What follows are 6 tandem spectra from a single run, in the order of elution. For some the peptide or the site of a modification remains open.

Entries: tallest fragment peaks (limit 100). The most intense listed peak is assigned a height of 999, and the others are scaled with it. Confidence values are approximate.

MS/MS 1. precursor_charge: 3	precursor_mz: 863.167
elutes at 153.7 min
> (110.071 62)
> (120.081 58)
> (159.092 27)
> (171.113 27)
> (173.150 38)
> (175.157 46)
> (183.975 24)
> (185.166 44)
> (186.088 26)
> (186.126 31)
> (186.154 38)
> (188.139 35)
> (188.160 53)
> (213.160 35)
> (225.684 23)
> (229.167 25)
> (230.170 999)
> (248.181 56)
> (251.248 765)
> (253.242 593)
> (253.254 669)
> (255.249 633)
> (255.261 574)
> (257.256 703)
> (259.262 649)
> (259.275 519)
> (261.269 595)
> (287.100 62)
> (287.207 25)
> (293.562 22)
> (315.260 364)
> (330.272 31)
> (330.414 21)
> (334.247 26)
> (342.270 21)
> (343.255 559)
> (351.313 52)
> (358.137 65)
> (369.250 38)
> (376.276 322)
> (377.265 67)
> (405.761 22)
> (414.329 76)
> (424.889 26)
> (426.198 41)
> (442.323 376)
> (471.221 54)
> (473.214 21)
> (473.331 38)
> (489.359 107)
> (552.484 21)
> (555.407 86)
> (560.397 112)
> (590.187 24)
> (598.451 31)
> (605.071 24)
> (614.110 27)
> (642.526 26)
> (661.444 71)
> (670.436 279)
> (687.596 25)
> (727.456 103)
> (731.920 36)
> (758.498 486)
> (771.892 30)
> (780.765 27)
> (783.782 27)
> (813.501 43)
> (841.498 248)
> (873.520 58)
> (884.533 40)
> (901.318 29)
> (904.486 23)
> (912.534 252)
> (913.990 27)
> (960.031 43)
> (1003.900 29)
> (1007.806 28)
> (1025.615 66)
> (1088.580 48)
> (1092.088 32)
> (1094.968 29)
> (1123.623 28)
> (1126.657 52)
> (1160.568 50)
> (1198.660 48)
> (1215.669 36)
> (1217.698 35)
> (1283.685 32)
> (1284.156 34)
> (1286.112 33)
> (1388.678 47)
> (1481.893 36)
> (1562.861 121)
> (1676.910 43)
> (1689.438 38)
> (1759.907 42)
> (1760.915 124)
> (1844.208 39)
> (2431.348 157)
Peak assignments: y1 at 376.276; y2 at 489.359; y3 at 560.397; y4 at 661.444; y5 at 758.498; y6 at 873.520; y12 at 1562.861; b1 at 343.255; b2 at 442.323; b3 at 555.407; b4 at 670.436; b5 at 727.456; b6 at 841.498; b7 at 912.534; b8 at 1025.615; y9-NH3 at 1198.660; a1 at 315.260; a2 at 414.329; a6 at 813.501; int(N[Deamidated]GN) at 287.100; int(N[Deamidated]GNA) at 358.137; imm(F) at 120.081; cleaved tag at 230.170
Assignment: [TMT6plex]-LVIN[Deamidated]GNAITVFGERDPTAIK[TMT6plex]
How sure: 0.99
Competing matches: none
Molecular formula: C111[13C]8H197N27[15N]2O34
Bond coverage: 14 of 19
Precursor neutral mass: 2586.479 Da

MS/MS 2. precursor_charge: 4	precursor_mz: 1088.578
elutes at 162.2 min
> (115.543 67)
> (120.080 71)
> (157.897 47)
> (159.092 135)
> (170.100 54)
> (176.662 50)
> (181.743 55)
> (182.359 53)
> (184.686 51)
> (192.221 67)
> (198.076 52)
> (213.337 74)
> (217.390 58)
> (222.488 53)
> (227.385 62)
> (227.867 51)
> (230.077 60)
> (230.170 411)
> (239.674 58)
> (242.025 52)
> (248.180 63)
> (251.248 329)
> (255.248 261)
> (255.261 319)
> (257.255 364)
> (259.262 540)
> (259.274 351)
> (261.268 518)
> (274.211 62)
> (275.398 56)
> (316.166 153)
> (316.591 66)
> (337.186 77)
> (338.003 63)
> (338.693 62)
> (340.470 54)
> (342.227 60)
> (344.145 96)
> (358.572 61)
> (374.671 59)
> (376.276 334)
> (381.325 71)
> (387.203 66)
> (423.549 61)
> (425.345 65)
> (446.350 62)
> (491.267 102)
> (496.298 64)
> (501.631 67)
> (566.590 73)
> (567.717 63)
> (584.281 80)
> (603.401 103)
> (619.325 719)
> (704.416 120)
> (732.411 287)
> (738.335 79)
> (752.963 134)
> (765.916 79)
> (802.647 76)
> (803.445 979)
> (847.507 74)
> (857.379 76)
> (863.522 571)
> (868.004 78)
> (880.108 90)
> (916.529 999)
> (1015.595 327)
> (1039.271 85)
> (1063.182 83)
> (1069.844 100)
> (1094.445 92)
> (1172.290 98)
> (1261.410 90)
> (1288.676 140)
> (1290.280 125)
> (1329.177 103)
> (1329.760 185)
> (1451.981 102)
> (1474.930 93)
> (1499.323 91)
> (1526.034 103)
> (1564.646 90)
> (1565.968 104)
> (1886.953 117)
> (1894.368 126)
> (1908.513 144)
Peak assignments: y1 at 376.276; y4 at 603.401; y6 at 863.522; y10++ at 752.963; b3 at 491.267; b4 at 619.325; b5 at 732.411; b6 at 803.445; b7 at 916.529; b8 at 1015.595; a5 at 704.416; int(PAF) at 316.166; int(DEV) at 344.145; int(PAFA) at 387.203; imm(F) at 120.080; cleaved tag at 230.170
Assignment: [TMT6plex]-SSSQLALVTGDNPAFAMDEVNLQNN[Deamidated]GVQK[TMT6plex]PYGGLK[TMT6plex]
How sure: 0.60
Competing matches: [TMT6plex]-SSSQLALVTGDNPAFAMDEVN[Deamidated]LQNNGVQK[TMT6plex]PYGGLK[TMT6plex] (0.10); [TMT6plex]-SSSQLALVTGDNPAFAMDEVNLQN[Deamidated]NGVQK[TMT6plex]PYGGLK[TMT6plex] (0.10); [TMT6plex]-SSSQLALVTGDN[Deamidated]PAFAMDEVNLQNNGVQK[TMT6plex]PYGGLK[TMT6plex] (0.05)
Protein's organism: Mytilus galloprovincialis
Precursor neutral mass: 4350.283 Da

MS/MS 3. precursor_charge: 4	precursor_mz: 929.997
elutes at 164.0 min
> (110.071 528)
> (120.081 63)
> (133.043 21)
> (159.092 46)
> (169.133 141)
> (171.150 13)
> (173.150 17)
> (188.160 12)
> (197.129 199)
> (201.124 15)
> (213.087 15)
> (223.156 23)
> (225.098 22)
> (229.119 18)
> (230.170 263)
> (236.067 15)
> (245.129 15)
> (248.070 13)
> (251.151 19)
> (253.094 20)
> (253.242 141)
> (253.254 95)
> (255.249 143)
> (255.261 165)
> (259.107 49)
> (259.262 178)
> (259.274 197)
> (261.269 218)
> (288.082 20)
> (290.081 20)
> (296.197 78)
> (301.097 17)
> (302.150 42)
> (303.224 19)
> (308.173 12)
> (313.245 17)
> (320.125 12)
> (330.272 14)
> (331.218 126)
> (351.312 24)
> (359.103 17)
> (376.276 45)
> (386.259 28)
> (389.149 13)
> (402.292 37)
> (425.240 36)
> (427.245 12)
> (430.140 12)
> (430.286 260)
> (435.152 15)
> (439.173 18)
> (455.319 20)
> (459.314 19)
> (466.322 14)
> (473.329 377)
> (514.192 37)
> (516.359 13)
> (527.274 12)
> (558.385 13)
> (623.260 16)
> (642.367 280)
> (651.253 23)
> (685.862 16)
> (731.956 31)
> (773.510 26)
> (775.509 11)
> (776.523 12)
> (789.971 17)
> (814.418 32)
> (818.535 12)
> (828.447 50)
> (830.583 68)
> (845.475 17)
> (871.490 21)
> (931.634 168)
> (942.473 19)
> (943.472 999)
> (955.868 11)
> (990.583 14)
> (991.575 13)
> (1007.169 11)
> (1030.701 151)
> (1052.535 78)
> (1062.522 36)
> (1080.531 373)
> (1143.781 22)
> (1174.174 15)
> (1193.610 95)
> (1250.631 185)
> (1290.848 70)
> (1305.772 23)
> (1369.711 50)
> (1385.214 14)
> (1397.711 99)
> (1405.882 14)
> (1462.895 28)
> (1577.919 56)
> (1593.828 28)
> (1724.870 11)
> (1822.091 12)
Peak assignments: y1 at 376.276; y2 at 473.329; y3 at 830.583; y4 at 931.634; y4++ at 466.322; y5 at 1030.701; y6 at 1143.781; y7 at 1290.848; y8 at 1405.882; y9 at 1462.895; y9++ at 731.956; y10 at 1577.919; b1 at 331.218; b2 at 430.286; b4 at 642.367; b5 at 828.447; b6 at 943.472; b7 at 1080.531; b8 at 1193.610; b9 at 1250.631; b10 at 1397.711; b12 at 1593.828; y2-H2O at 455.319; b7-H2O at 1062.522; a1 at 303.224; a2 at 402.292; a7 at 1052.535; a10 at 1369.711; int(VP-CO) at 169.133; int(VP) at 197.129; int(VT) at 201.124; int(PD) at 213.087; int(HI-CO) at 223.156; int(DH-CO) at 225.098; int(VE) at 229.119; int(FP) at 245.129; int(C[Carbamidomethyl]S) at 248.070; int(HI) at 251.151; int(DH) at 253.094; int(N[Deamidated]GD) at 288.082; int(EC[Carbamidomethyl]) at 290.081; int(PVV) at 296.197; int(GFP) at 302.150; int(HIG) at 308.173; int(GDF) at 320.125; int(VEC[Carbamidomethyl]) at 389.149; int(PVVE) at 425.240; int(N[Deamidated]GDF) at 435.152; int(WDH) at 439.173; int(TK[TMT6plex]) at 459.314; int(PDWD) at 514.192; int(VTK[TMT6plex]) at 558.385; int(PDWDH) at 651.253; imm(H) at 110.071; imm(F) at 120.081; imm(C(cam)) at 133.043; imm(W) at 159.092; cleaved tag at 230.170
Assignment: [TMT6plex]-TVPDWDHIGFPVVEC[Carbamidomethyl]SAN[Deamidated]GDFIVTK[TMT6plex]PK[TMT6plex]
How sure: 0.90
Competing matches: none
Molecular formula: C162[13C]12H265N36[15N]3O48S
Bond coverage: 20 of 26
Precursor neutral mass: 3715.959 Da

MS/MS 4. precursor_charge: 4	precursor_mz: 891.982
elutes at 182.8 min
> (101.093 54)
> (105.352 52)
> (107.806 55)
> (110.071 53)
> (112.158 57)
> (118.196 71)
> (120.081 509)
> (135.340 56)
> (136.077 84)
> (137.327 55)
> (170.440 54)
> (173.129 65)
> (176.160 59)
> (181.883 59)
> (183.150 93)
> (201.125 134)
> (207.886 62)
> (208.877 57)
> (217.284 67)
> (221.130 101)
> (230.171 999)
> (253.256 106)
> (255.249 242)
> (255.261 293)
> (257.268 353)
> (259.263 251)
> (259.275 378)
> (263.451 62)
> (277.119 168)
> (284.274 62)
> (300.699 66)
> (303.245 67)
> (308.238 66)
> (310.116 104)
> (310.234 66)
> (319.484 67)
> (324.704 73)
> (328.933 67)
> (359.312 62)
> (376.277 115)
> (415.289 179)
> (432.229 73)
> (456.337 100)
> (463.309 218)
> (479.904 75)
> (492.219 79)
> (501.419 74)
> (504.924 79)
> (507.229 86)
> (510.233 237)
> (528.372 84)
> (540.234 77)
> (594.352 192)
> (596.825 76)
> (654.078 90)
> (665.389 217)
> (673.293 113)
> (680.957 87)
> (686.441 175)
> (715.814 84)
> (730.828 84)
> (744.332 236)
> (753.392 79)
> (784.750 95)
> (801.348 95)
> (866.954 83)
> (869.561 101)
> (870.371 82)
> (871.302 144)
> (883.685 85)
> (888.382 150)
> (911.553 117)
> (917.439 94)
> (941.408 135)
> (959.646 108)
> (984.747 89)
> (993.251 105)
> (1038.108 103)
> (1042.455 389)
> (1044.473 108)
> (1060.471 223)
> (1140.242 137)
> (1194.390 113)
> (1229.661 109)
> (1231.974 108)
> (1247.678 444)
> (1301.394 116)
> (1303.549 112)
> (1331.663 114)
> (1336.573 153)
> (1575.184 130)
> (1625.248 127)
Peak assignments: y1 at 376.277; y2 at 463.309; y3 at 594.352; y4 at 665.389; y10 at 1247.678; b2 at 201.125; b5 at 510.233; b6 at 673.293; b7 at 744.332; b8 at 801.348; b9 at 888.382; b11 at 1060.471; b13 at 1336.573; y10-H2O at 1229.661; b5-H2O at 492.219; b9-H2O at 870.371; b10-H2O at 941.408; b11-H2O at 1042.455; a2 at 173.129; int(GHD) at 310.116; int(LGK[TMT6plex]) at 528.372; imm(H) at 110.071; imm(F) at 120.081; imm(Y) at 136.077; cleaved tag at 230.171
Assignment: SLGHDYAGSATFELIDILGK[TMT6plex]PIGDTVAMSK[TMT6plex]
How sure: 0.90
Competing matches: none
Molecular formula: C154[13C]8H260N36[15N]2O49S
Bond coverage: 13 of 29
Protein's organism: Mytilus galloprovincialis
Precursor neutral mass: 3563.899 Da

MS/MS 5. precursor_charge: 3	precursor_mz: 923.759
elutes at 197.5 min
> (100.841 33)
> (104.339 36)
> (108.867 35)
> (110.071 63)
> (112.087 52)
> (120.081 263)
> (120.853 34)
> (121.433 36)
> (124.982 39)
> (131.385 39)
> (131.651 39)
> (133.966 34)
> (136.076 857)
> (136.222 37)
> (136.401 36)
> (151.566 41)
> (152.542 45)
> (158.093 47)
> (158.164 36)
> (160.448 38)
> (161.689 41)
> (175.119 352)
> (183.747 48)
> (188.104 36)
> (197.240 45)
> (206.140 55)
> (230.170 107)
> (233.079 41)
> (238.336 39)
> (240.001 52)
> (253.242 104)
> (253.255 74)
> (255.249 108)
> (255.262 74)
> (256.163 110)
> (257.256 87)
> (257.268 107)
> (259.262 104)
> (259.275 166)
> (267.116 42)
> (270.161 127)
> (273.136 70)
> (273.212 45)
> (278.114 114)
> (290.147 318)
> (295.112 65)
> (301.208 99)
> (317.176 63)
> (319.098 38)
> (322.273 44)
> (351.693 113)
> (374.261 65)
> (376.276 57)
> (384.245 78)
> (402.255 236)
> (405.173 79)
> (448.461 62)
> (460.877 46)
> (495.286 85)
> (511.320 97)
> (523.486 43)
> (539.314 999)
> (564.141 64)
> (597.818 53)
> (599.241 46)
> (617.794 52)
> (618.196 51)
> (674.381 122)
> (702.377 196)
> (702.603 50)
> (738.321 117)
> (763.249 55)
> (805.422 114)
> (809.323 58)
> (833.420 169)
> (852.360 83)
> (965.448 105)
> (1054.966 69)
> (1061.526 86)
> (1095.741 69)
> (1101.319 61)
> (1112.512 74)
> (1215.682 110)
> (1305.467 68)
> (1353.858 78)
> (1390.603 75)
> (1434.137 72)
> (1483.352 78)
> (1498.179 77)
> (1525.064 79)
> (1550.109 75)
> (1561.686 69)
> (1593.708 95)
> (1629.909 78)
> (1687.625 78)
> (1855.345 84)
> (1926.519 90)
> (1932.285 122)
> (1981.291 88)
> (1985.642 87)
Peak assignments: y1 at 175.119; y2 at 290.147; y3 at 405.173; y5 at 738.321; y6 at 852.360; y7 at 965.448; y8 at 1112.512; y12 at 1593.708; b1 at 301.208; b2 at 402.255; b3 at 539.314; b3++ at 270.161; b4 at 702.377; b4++ at 351.693; b5 at 833.420; b7 at 1061.526; y1-NH3 at 158.093; b2-H2O at 384.245; a1 at 273.212; a2 at 374.261; a3 at 511.320; a4 at 674.381; a5 at 805.422; int(YM-CO) at 267.116; int(YN) at 278.114; int(YM) at 295.112; imm(H) at 110.071; imm(R-NH3) at 112.087; imm(F) at 120.081; imm(Y) at 136.076; cleaved tag at 230.170
Assignment: [TMT6plex]-ATHYMVEN[Deamidated]GFYNFLNWFDDR
How sure: 0.70
Competing matches: [TMT6plex]-ATHYMVENGFYN[Deamidated]FLNWFDDR (0.20)
Protein's organism: Mytilus galloprovincialis
Precursor neutral mass: 2768.255 Da

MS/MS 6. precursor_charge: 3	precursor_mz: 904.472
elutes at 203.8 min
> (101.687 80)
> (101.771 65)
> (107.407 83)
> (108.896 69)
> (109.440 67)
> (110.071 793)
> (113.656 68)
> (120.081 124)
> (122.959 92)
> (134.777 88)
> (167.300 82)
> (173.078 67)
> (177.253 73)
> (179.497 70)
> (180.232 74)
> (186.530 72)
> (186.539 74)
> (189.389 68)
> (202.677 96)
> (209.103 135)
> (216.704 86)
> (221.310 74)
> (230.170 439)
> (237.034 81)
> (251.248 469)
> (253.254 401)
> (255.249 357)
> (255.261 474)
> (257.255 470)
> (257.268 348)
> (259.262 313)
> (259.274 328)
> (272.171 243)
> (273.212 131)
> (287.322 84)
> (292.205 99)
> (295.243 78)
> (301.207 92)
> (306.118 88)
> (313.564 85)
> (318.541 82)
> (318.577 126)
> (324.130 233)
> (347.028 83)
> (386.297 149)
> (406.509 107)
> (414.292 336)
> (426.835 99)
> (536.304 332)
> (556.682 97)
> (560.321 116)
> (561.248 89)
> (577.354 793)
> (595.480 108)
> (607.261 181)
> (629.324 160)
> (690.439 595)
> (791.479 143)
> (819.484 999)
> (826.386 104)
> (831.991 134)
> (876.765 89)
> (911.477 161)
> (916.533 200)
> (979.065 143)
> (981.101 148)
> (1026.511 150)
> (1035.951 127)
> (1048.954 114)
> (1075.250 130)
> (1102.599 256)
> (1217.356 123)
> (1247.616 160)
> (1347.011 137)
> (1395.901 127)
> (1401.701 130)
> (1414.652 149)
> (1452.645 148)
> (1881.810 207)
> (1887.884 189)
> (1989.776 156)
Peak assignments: y2 at 536.304; y5 at 911.477; y6 at 1026.511; y9 at 1401.701; b1 at 301.207; b2 at 414.292; b3 at 577.354; b4 at 690.439; b5 at 819.484; b6 at 916.533; b7 at 1102.599; a1 at 273.212; a2 at 386.297; int(HAD) at 324.130; int(PWHAD) at 607.261; imm(H) at 110.071; imm(F) at 120.081; cleaved tag at 230.170
Assignment: [TMT6plex]-AIYLEPWHADIFDFLDC[Carbamidomethyl]K[TMT6plex]
How sure: 0.99
Competing matches: none
Molecular formula: C123[13C]8H189N25[15N]2O33S
Bond coverage: 11 of 17
Protein's organism: Mytilus galloprovincialis
Precursor neutral mass: 2710.394 Da

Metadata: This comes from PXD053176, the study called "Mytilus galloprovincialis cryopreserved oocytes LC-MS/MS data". Species of origin: Mytilus galloprovincialis. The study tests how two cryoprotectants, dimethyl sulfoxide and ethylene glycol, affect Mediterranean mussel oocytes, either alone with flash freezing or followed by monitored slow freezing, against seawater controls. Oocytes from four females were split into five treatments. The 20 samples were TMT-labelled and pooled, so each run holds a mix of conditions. Recorded for this sample: material: oocytes; multiplexed conditions: seawater control, DMSO 1.5 M, ethylene glycol 1.5 M, each cryoprotectant with flash freezing or monitored slow freezing; fraction: 6. Enzyme used for proteolysis: trypsin. Measured on LTQ Orbitrap Elite.